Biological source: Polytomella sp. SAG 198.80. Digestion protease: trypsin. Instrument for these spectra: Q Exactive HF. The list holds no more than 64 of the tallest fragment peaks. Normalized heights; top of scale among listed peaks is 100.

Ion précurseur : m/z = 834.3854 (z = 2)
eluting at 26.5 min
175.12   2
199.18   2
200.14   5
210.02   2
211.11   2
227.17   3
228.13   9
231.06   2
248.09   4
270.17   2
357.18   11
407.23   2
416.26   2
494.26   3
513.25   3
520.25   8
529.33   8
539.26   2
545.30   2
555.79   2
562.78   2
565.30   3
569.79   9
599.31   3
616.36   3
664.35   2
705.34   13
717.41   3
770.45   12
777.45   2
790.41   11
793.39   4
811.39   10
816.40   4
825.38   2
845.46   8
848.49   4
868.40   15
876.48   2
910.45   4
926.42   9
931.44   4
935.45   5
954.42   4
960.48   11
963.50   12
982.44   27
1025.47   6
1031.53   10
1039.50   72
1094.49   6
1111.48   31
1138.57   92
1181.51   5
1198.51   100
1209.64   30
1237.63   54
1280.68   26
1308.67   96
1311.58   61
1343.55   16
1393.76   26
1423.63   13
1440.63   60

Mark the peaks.
175.12  y1
416.26  y3
545.30  y4
705.34  y5
868.40  y6
982.44  y7
1111.48  y8
1198.51  y9
1311.58  y10
1440.63  y11
228.13  b2
357.18  b3
211.11  b2-NH3
200.14  a2
825.38  parent-H2O 2+

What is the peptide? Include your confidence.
{"NLELSENYC[Carbamidomethyl]EQLR": "confident"}

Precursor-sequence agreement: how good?
The calculated m/z equals 834.3883; accordingly, the error equals -3.5 ppm.

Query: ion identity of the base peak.
That's y9 at m/z 1198.51, in other words the last 9 residues (SENYCEQLR), charge 1+.

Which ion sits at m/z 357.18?
At m/z 357.18: b3, corresponding to the first 3 residues (NLE), charge 1+.

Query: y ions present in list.
y1, y3, y4, y5, y6, y7, y8, y9, y10 and y11.